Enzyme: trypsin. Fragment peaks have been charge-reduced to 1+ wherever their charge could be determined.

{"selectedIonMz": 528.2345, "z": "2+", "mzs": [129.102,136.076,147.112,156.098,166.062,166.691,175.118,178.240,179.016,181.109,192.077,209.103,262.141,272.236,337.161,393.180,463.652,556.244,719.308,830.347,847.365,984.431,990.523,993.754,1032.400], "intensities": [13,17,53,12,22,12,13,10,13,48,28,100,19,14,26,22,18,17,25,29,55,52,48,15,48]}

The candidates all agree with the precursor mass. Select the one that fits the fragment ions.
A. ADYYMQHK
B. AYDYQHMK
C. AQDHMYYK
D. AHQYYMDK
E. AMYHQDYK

The answer is AHQYYMDK, option D.

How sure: secure
Fragment annotation:
mz,ion
147.112,y(1)
262.141,y(2)
393.180,y(3)
556.244,y(4)
719.308,y(5)
847.365,y(6)
984.431,y(7)
209.103,b(2)
337.161,b(3)
129.102,y(1)-H2O
830.347,y(6)-NH3
181.109,a(2)
136.076,imm(Y)